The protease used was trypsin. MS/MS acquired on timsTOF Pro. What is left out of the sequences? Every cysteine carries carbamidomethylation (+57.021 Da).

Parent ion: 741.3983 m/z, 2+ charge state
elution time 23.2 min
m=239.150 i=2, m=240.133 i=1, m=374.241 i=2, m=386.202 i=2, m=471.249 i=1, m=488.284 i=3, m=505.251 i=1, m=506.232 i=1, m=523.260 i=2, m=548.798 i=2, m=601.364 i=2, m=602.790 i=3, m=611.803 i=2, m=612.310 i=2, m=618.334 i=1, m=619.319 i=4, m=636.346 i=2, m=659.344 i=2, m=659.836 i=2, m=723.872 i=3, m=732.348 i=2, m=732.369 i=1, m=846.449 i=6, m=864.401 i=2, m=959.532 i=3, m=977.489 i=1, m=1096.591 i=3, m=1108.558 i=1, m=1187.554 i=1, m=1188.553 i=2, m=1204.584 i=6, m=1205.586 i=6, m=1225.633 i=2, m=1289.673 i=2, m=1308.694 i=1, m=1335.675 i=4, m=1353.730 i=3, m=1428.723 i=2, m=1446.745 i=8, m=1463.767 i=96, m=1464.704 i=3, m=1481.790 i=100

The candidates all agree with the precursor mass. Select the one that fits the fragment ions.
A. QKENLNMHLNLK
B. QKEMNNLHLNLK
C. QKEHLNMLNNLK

QKEHLNMLNNLK, choice C.

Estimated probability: 99%
Annotated peaks: b2-H2O = 239.150; b2-NH3 = 240.133; y3 = 374.241; b3 = 386.202; y4-NH3 = 471.249; y4 = 488.284; b4-H2O = 505.251; b4-NH3 = 506.232; b4 = 523.260; y9++ = 548.798; y5 = 601.364; b10-H2O++ = 602.790; b10++ = 611.803; b10++ M+1 = 612.310; b5-H2O = 618.334; b5-NH3 = 619.319; b5 = 636.346; b11-H2O++ = 659.344; b11-NH3++ = 659.836; b6-H2O = 732.369; y7 = 846.449; b7-NH3 = 864.401; y8 = 959.532; b8-NH3 = 977.489; y9 = 1096.591; b9 = 1108.558; b10-H2O = 1204.584; b10-H2O M+1 = 1205.586; y10 = 1225.633; b11 = 1335.675; y11 = 1353.730; precursor = 1481.790